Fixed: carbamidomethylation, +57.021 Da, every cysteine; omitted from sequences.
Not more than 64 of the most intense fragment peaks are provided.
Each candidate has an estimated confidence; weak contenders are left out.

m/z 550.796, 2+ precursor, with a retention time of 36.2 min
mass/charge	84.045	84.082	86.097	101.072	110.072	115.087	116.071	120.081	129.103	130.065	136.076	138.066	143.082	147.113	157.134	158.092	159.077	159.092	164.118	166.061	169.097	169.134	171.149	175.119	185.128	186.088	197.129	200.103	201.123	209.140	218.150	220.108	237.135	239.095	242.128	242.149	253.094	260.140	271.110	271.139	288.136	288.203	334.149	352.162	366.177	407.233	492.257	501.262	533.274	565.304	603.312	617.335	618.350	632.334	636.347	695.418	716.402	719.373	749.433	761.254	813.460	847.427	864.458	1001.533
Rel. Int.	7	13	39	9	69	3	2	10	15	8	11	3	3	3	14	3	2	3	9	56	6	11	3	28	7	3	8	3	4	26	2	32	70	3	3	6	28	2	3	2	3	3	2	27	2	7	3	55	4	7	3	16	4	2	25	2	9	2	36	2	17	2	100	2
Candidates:
* VHDIANYIR (99%)
Modified residues: none | Calculated monoisotopic mass: 1099.5774 Da | Intensity explained: 65% | Cleavages seen: 7 of 8 | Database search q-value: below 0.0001 | From protein: ATPase associated with various cellular activities, AAA_5 (Pden_0548, A1AZG6) | Position in protein: 88-96 | Taxon: Paracoccus denitrificans | Neutral mass: 1099.577 Da | Order taken from the database: N6-Y7
Marked peaks: 86.097: immonium L/I | 110.072: immonium H | 136.076: immonium Y | 157.134: int IA-CO | 158.092: y1-NH3 | 175.119: y1 | 185.128: int IA | 186.088: int AN | 209.140: a2 | 237.135: b2 | 253.094: int HD | 288.203: y2 | 334.149: b3-H2O | 352.162: b3 | 366.177: int HDI | 492.257: y8-H2O++ | 501.262: y8++ | 565.304: y4 | 636.347: y5 | 749.433: y6 | 847.427: y7-NH3 | 864.458: y7

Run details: Derived from Paracoccus denitrificans PD1222. Sample details: strain: PD1222; material: cells; time: mid-exponential phase; extract: SDS lysate, tryptic peptides (SP3). The digestion used trypsin. Measured on Q Exactive.